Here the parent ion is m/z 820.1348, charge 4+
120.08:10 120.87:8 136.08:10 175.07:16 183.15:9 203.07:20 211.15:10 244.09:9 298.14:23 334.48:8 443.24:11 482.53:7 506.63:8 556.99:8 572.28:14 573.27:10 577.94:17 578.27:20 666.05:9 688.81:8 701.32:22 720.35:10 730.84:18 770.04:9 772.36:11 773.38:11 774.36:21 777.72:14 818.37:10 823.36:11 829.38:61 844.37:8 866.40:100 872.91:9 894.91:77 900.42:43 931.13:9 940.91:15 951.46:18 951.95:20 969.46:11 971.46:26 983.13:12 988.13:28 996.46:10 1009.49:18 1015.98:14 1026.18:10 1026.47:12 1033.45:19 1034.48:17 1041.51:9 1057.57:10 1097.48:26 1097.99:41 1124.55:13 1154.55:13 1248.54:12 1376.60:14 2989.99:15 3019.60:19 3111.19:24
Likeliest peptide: DSLGDFIEHYAQLGPSSPEQLAAGAEEGGGPR and a sodium ion in place of a proton (+21.982 Da), position not fixed by the fragments
Reliability: 90%
Close rivals: -
Protein: Transcriptional regulator protein Pur-beta (Purb, O35295)
Neutral mass: 3276.510 Da
Fragment annotation: [(866.40, "y18 2+"), (894.91, "y19 2+"), (829.38, "y9"), (900.42, "y10"), (1097.99, "b20 2+ isotope"), (988.13, "y29 3+"), (971.46, "y11"), (1097.48, "b20 2+"), (298.14, "b3-H2O"), (701.32, "y7"), (774.36, "y16 2+"), (203.07, "b2"), (1033.45, "b19 2+"), (951.46, "y20 2+"), (730.84, "y15 2+"), (175.07, "a2"), (572.28, "y6"), (1376.60, "b12"), (1248.54, "b11"), (772.36, "y8"), (443.24, "y5"), (120.08, "imm F"), (136.08, "imm Y"), (996.46, "b9-H2O"), (244.09, "internal EGG"), (688.81, "b12 2+")]

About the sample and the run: The sample analysed here came from Mus musculus. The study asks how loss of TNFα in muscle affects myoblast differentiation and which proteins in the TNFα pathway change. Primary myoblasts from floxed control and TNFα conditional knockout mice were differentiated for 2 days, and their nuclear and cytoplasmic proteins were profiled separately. Recorded for this sample: material: primary myoblasts; genotype: floxed control (Tnf flox); time: 2 days differentiation; extract: nuclear protein fraction. Protein cleavage by trypsin. The fragmentation method was HCD, and the measurements were made on Orbitrap Exploris 480.